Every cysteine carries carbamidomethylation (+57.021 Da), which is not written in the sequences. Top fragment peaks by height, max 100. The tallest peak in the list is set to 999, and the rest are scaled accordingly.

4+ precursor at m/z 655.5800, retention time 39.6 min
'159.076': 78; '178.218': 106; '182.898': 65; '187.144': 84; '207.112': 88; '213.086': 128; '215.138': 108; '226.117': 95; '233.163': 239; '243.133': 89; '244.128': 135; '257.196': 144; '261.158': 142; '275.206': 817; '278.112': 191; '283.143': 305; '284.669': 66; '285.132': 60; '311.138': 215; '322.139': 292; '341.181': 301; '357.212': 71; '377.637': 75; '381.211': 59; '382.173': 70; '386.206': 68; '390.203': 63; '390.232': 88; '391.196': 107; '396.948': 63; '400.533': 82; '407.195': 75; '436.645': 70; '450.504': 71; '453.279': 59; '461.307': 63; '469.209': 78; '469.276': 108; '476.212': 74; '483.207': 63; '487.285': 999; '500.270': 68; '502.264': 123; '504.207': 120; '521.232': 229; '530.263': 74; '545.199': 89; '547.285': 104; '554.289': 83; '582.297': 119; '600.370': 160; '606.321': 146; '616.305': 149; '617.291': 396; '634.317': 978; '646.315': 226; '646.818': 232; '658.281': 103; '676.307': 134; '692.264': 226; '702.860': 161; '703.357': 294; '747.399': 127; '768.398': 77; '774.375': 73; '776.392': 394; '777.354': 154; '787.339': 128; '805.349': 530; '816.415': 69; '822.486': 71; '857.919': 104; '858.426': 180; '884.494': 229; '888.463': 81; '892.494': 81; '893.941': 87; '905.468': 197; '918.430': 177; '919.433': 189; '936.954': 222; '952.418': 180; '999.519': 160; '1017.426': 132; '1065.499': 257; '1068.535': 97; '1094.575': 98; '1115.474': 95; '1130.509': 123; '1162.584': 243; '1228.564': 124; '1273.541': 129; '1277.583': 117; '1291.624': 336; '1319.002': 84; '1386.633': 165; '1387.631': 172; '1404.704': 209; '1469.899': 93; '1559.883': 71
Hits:
- DKYNLISAYFIEYDHFIPDKK - 99%
Modified residues: none
Elemental formula: C125H179N27O35
Calculated monoisotopic mass: 2618.3057 Da
Mass error: -5.6 ppm
Share of listed intensity explained: 62%
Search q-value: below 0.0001
Residues the ladder does not order: D1-K2, S7-A8, H15-F16
Peaks accounted for: internal SA at 159.076 | internal PD at 213.086 | internal IE-CO at 215.138 | b2-H2O at 226.117 | internal FI-CO at 233.163 | internal IE at 243.133 | b2 at 244.128 | y2-H2O at 257.196 | internal FI at 261.158 | y2 at 275.206 | internal YN at 278.112 | internal YF-CO at 283.143 | internal HF at 285.132 | internal YF at 311.138 | internal SAY at 322.139 | internal PDK at 341.181 | internal AYF at 382.173 | internal FIE at 390.203 | y3 at 390.232 | internal YNL at 391.196 | b3 at 407.195 | internal SAYF at 469.209 | y4-H2O at 469.276 | y4 at 487.285 | b4-NH3 at 504.207 | b4 at 521.232 | internal EYDH at 545.199 | y5 at 600.370 | a5 at 606.321 | b5-H2O at 616.305 | b5-NH3 at 617.291 | b5 at 634.317 | y10++ at 646.315 | y10++ isotope at 646.818 | y11++ at 702.860 | b6 at 747.399 | y12++ at 776.392 | b7-H2O at 816.415 | y13++ at 857.919 | y13++ isotope at 858.426 | y7 at 884.494 | b8 at 905.468 | y8 at 999.519 | b9 at 1068.535 | y9 at 1162.584 | y10 at 1291.624 | y11 at 1404.704

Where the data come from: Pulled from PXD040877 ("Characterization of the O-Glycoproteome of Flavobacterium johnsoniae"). Organism of origin: Flavobacterium johnsoniae UW101. Experimental condition: strain: UW101; material: soluble fraction; extract: SDS-PAGE gel bands, trypsin digest. Digestion of the proteins employed trypsin. Data were collected on Orbitrap Fusion Lumos.